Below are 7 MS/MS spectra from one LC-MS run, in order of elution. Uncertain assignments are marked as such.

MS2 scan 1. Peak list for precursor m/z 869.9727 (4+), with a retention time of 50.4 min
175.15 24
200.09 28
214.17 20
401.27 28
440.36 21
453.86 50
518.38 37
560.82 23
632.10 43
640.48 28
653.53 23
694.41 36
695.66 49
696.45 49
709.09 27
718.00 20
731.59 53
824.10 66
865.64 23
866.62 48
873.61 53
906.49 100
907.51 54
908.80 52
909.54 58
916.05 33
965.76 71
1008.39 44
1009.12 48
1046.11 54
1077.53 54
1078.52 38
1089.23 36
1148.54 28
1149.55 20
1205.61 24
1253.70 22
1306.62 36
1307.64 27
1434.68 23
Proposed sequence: AAAQPHRFVGINQAGQVALLQTQGNPDGHVILR
Confidence: secure
Mods: none; Calculated mass: 3475.8549 Da; Matched intensity: 75%; Bonds covered: 19 of 32; Precursor neutral mass: 3475.862 Da
Ion assignments:
- y1, 175.15
- b3, 214.17
- y3, 401.27
- b8 2+, 440.36
- y8 2+, 453.86
- b10 2+, 518.38
- b12 2+, 632.10
- y6, 694.41
- y13 2+, 718.00
- b14 2+, 731.59
- b16 2+, 824.10
- prec-H2O 4+, 865.64
- y16 2+, 866.62
- b17 2+, 873.61
- y8, 906.49
- y8 M+1, 907.51
- b18 2+, 908.80
- y17 2+, 916.05
- b19 2+, 965.76
- y19 2+, 1008.39
- y29 3+, 1046.11
- y10, 1077.53
- y10 M+1, 1078.52
- b11, 1148.54
- b11 M+1, 1149.55
- y11, 1205.61
- y12, 1306.62
- y12 M+1, 1307.64
- y13, 1434.68

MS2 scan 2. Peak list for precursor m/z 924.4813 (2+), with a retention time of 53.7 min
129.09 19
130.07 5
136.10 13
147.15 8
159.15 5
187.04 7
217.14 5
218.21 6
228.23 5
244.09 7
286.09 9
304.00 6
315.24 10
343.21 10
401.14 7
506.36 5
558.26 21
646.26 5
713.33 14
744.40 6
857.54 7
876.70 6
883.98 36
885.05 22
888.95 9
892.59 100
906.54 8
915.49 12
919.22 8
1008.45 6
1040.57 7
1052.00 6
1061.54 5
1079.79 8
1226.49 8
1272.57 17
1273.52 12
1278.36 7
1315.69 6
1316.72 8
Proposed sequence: VSRPSADTIIGELSGM(ox)AK
Confidence: probable
Mods: oxidation on M16; Calculated mass: 1846.9459 Da; Matched intensity: 24%; Bonds covered: 7 of 17; Precursor neutral mass: 1846.948 Da
Ion assignments:
- y1-H2O, 129.09
- y1, 147.15
- a2, 159.15
- b2, 187.04
- y2, 218.21
- a3, 315.24
- b3, 343.21
- b7, 713.33
- y15-H2O 2+, 744.40
- prec-H2O 2+, 915.49
- b10, 1040.57
- b12, 1226.49

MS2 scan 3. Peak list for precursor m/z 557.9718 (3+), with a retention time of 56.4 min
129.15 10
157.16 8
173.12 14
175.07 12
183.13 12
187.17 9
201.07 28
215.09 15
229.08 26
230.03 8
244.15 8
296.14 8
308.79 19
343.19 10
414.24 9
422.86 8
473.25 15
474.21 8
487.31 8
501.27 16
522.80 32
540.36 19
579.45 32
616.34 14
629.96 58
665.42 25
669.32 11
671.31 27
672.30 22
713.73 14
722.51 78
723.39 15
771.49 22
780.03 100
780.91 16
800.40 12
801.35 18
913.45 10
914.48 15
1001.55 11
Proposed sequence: IDNATLAELDALRTR
Confidence: secure
Mods: none; Calculated mass: 1670.8951 Da; Matched intensity: 57%; Bonds covered: 9 of 14; Precursor neutral mass: 1670.894 Da
Ion assignments:
- y1-H2O, 157.16
- y1, 175.07
- a2, 201.07
- b2, 229.08
- y5 2+, 308.79
- b3, 343.19
- b4 or y3-H2O, 414.24
- y7 2+, 422.86
- y9 2+, 522.80
- y10 2+, 579.45
- y5, 616.34
- y11 2+, 629.96
- y12 2+, 665.42
- y13 2+, 722.51
- y14 2+, 780.03

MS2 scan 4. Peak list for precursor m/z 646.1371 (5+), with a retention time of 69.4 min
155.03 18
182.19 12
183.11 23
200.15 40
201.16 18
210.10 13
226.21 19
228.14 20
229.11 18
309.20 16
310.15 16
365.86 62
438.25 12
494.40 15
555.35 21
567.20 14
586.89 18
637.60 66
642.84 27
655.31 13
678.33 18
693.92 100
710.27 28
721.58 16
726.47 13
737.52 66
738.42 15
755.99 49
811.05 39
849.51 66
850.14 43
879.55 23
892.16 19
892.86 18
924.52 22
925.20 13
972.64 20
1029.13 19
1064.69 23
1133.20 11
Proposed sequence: QVVEPGAPALHAIADHFGANMIAADGTLQRR
Confidence: probable
Mods: none; Calculated mass: 3225.6465 Da; Matched intensity: 61%; Bonds covered: 14 of 30; Precursor neutral mass: 3225.649 Da
Ion assignments:
- a2, 200.15
- b2-H2O, 210.10
- b2, 228.14
- b3-H2O, 309.20
- b3-NH3, 310.15
- y6 2+, 365.86
- b4-H2O, 438.25
- y9 2+, 494.40
- y4-NH3, 555.35
- y16 3+, 586.89
- y5-H2O, 655.31
- b14 2+, 678.33
- y20 3+, 710.27
- b15-H2O 2+, 726.47
- y14 2+, 737.52
- y21 3+, 755.99
- y15 2+, 811.05
- b9, 849.51
- y16 2+, 879.55
- y26 3+, 892.16
- y27 3+, 924.52
- y18 2+, 972.64
- y19 2+, 1029.13
- y20 2+, 1064.69
- y21 2+, 1133.20

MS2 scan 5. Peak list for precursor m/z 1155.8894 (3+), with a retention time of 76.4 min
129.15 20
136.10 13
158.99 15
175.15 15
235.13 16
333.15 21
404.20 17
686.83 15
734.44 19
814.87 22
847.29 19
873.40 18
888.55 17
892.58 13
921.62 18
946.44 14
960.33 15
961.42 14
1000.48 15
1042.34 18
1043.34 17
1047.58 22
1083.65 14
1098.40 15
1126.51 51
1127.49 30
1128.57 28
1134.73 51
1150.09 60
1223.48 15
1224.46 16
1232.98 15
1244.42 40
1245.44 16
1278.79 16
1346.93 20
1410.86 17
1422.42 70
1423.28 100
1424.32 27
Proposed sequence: ESWQDKVEVLSAGADDYVTKPFHIEEVM(ox)AR
Confidence: favoured
Also possible: ESWQDKVEVLSAGADDYVTKPFH(ox)IEEVMAR, outside chance
Too few site-determining ions to place the modification firmly.
Precursor neutral mass: 3464.646 Da
Ion assignments under the best match:
- Imm-Y, 136.10
- Imm-W, 158.99
- y1, 175.15
- b12 2+ or y11 2+, 686.83
- b7, 873.40
- y8, 1000.48
- y18 2+ or b19 2+, 1047.58
- y20 2+, 1126.51
- prec-H2O 3+, 1150.09
- y22 2+, 1232.98
- y10, 1244.42
- y10 M+1, 1245.44
- y24 2+, 1346.93
- y25 2+, 1410.86
- b25 2+, 1423.28

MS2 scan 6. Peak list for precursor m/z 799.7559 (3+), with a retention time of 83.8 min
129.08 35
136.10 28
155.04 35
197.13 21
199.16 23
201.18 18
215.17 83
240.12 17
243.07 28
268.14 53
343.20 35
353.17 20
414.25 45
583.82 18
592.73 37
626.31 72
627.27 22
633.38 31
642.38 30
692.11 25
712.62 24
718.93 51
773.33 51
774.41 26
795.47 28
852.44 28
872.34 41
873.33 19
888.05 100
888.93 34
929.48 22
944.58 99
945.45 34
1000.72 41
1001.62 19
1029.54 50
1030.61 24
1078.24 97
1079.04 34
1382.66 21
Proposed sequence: ELPGLIADGRDMGTVVFPDAPVK
Confidence: secure
Mods: none; Calculated mass: 2396.2410 Da; Matched intensity: 59%; Bonds covered: 11 of 22; Precursor neutral mass: 2396.246 Da
Ion assignments:
- y1-H2O, 129.08
- b4 2+, 199.16
- a2, 215.17
- b2, 243.07
- y3, 343.20
- y4, 414.25
- y6, 626.31
- y6 M+1, 627.27
- y7, 773.33
- y7 M+1, 774.41
- y16 2+, 852.44
- y8, 872.34
- y8 M+1, 873.33
- y17 2+, 888.05
- y18 2+, 944.58
- y19 2+, 1000.72
- y20 2+, 1029.54
- y21 2+, 1078.24

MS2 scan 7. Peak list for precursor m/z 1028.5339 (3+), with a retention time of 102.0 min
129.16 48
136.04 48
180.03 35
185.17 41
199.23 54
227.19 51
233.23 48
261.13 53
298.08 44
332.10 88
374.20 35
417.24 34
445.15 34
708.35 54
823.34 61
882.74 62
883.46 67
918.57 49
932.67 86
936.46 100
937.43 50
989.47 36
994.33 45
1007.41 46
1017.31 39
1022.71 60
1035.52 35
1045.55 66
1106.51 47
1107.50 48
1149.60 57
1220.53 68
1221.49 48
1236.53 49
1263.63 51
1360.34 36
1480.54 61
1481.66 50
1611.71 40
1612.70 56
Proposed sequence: IFDRYLNLLDYSHNVLLASDVEQFAK
Confidence: probable
Mods: none; Calculated mass: 3082.5764 Da; Matched intensity: 38%; Bonds covered: 8 of 25; Precursor neutral mass: 3082.580 Da
Ion assignments:
- Imm-Y, 136.04
- a2, 233.23
- b2, 261.13
- b14 2+, 882.74
- b15 2+, 932.67
- b16 2+, 989.47
- y9, 994.33
- prec-H2O 3+, 1022.71
- b8, 1035.52
- b17 2+, 1045.55
- y10, 1107.50
- y11, 1220.53
- y11 M+1, 1221.49
- b10, 1263.63
- b23 2+, 1360.34

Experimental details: The digesting enzyme was trypsin. MS/MS on Orbitrap Fusion, fragmentation by HCD. Fragment masses are of low resolution, good to about 0.5 m/z.